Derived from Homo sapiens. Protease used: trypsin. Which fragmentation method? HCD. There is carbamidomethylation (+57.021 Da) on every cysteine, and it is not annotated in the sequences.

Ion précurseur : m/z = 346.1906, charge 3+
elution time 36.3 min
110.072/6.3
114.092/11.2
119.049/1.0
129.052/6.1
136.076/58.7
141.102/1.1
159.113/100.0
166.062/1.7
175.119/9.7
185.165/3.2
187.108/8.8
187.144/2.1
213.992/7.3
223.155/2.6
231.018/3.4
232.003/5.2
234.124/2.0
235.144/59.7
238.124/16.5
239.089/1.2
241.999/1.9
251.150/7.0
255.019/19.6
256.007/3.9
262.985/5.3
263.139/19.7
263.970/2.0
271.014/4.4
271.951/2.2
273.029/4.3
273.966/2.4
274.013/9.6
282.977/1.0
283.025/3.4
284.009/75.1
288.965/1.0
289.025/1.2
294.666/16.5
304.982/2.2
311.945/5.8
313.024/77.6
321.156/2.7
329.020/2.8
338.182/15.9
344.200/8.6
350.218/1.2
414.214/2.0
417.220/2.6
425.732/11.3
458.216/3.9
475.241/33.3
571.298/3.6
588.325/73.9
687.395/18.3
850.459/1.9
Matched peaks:
175.119,y1 +R
338.182,y2 +Y
475.241,y3 +H
238.124,y3 2+
588.325,y4 +L
294.666,y4 2+
687.395,y5 +V
344.200,y5 2+
850.459,y6 +Y
425.732,y6 2+
187.108,b2 +SV
321.156,y2-NH3
458.216,y3-NH3
571.298,y4-NH3
417.220,y6-NH3 2+
159.113,a2
223.155,int(LH-CO)
235.144,int(VY-CO)
251.150,int(LH)
263.139,int(VY)
350.218,int(VLH)
414.214,int(LHY)
110.072,imm(H)
136.076,imm(Y)
Possible peptides: {"SVYVLHYR": "confident"}
Molecular formula: C49H73N13O12
Calculated mass: 1035.5502 Da
Bonds covered: 6 of 7
From protein: Uracil nucleotide/cysteinyl leukotriene receptor (GPR17, Q13304)
Position in protein: 284-291
Precursor neutral mass: 1035.550 Da
Stretches of unproven order: S1-V2